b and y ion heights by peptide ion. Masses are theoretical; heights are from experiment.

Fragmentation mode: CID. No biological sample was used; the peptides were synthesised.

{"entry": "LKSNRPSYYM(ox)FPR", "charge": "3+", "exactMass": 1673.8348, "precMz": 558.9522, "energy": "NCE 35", "MZ": [242.186,473.759,538.747,673.819,717.335,729.339,781.383], "int": [30,10,100,70,999,10,60], "assignment": ["b2","b8++","y8++","y10++","y11++","y5","y12++"]}

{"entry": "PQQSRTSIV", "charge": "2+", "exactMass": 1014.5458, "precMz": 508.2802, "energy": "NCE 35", "MZ": [226.119,231.170,299.159,349.683,354.177,393.199,395.725,419.250,441.209,449.741,459.754,575.351,597.310,662.383,698.358,785.390,790.442,898.474,918.500], "int": [333,67,33,150,133,716,50,100,666,882,100,67,133,333,50,233,999,117,100], "assignment": ["b2","y2","b5++","b6++","b3","b7++","y7++","y4","b4","b8++","y8++","y5","b5","y6","b6","b7","y7","b8","y8"]}

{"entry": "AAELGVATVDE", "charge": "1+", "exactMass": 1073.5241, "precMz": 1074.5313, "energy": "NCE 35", "MZ": [442.230,534.241,541.298,612.335,633.309,690.330,713.383,803.415,812.451,927.478,932.457], "int": [45,91,500,500,91,227,590,227,999,636,136], "assignment": ["b5","y5","b6","b7","y6","y7","b8","y8","b9","b10","y9"]}

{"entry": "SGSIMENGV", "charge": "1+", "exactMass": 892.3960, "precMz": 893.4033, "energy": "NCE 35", "MZ": [289.151,345.177,418.193,476.217,549.234,605.260,662.318,719.303,749.350,776.324,806.371], "int": [55,69,250,333,999,819,250,708,153,541,28], "assignment": ["y3","b4","y4","b5","y5","b6","y6","b7","y7","b8","y8"]}

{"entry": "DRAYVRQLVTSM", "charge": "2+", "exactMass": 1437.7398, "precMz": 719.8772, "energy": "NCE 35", "MZ": [237.090,272.135,381.206,437.206,445.236,501.778,506.236,551.312,584.313,601.836,605.304,645.352,662.364,678.349,761.405,834.450,933.519,1096.582,1167.619], "int": [10,10,10,20,20,10,10,30,10,30,20,80,999,10,10,20,20,20,50], "assignment": ["y2","b2","b6++","y4","b7++","b8++","b4","b9++","y10++","b10++","b5","b11++","y11++","y6","b6","y7","y8","y9","y10"]}

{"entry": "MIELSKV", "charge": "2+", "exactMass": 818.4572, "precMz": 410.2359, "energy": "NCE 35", "MZ": [118.086,245.132,246.181,333.213,344.716,351.696,374.174,446.297,487.258,574.291,575.340,688.424,702.385], "int": [10,350,60,70,20,190,100,140,50,70,999,130,150], "assignment": ["y1","b2","y2","y3","y6++","b6++","b3","y4","b4","b5","y5","y6","b6"]}

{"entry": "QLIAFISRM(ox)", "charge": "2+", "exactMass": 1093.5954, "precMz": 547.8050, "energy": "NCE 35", "MZ": [166.053,242.150,261.639,322.154,335.173,355.234,370.692,409.186,426.271,427.234,465.282,483.776,522.270,573.340,669.339,686.424,740.376,773.456,853.460,929.557], "int": [30,110,10,80,10,180,20,999,80,80,40,20,569,70,649,80,589,30,320,130], "assignment": ["y1","b2","y4++","y2","y5++","b3","y6++","y3","b4","y7++","b8++","y8++","y4","b5","y5","b6","y6","b7","y7","b8"]}

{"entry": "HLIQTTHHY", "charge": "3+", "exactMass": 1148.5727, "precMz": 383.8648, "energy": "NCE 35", "MZ": [182.081,228.603,246.650,251.150,279.127,319.140,329.651,364.234,416.227,450.222,456.199,484.757,492.293,506.764,557.247,593.341,658.294,831.447], "int": [353,59,176,588,176,235,176,470,59,353,588,999,411,294,470,59,470,59], "assignment": ["y1","y3++","b4++","b2","y4++","y2","y5++","b3","b7++","y7++","y3","b8++","b4","y8++","y4","b5","y5","b7"]}

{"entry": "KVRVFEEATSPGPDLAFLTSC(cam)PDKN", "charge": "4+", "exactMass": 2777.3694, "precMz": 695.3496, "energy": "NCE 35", "MZ": [261.156,473.235,480.269,530.793,541.253,542.954,566.633,574.309,615.656,622.835,630.409,633.266,651.346,653.351,687.033,716.044,720.298,757.386,769.388,813.928,821.346,840.081,849.446,851.076,922.981,934.430,979.523,1030.047,1073.563,1081.498,1153.578,1259.618], "int": [48,333,48,143,95,285,285,428,571,48,95,285,143,809,143,95,285,238,190,190,333,190,999,95,999,143,428,143,95,48,476,190], "assignment": ["y2","y4","b8++","b9++","y9++","b15+++","b16+++","b10++","b17+++","b11++","b5","y5","b12++","b18+++","b19+++","b20+++","y6","b14++","b21+++","b15++","y7","b23+++","b16++","y23+++","b17++","y8","b18++","b19++","b20++","y9","b21++","b23++"]}

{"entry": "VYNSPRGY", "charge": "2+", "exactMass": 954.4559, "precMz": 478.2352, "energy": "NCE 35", "MZ": [263.139,347.169,377.182,395.204,428.701,464.214,492.257,579.289,693.331,856.395], "int": [350,10,130,10,60,80,150,280,999,30], "assignment": ["b2","y6++","b3","y3","y7++","b4","y4","y5","y6","y7"]}